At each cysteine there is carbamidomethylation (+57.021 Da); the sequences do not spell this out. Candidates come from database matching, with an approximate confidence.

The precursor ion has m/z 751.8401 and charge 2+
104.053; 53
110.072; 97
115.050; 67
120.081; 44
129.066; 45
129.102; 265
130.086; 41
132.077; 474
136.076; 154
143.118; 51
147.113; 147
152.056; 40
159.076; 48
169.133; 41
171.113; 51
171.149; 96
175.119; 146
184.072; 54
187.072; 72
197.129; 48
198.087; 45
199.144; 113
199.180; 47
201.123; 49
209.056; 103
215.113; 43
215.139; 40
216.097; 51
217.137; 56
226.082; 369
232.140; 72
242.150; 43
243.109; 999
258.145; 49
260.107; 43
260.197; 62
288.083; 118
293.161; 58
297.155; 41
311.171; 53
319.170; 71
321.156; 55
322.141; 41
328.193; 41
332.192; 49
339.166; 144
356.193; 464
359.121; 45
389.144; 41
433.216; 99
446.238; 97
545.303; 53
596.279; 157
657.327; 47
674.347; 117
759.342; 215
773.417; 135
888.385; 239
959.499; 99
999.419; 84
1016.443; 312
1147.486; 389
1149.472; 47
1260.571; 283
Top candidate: NQLMQEYYNSGR - 99%
PTMs: none | Molecular formula: C63H95N19O22S | Calculated mass: 1501.6620 Da | Mass error: +2.4 ppm | Matched intensity: 56% | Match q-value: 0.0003 | Protein's organism: Caenorhabditis elegans | Order not shown by the fragments: N1-Q2
Peak identities: 175.119 = y1 | 232.140 = y2 | 319.170 = y3 | 433.216 = y4 | 596.279 = y5 | 759.342 = y6 | 888.385 = y7 | 1016.443 = y8 | 1147.486 = y9 | 1260.571 = y10 | 243.109 = b2 | 356.193 = b3 | 999.419 = y8-NH3 | 226.082 = b2-NH3 | 339.166 = b3-NH3 | 215.113 = a2 | 242.150 = internal QL | 260.107 = internal MQ | 104.053 = immonium M | 136.076 = immonium Y

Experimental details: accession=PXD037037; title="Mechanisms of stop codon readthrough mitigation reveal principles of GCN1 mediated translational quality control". Organisms in this study: Caenorhabditis elegans and Homo sapiens. Cleaved with trypsin. The fragmentation method was HCD, and the measurements were made on Q Exactive HF.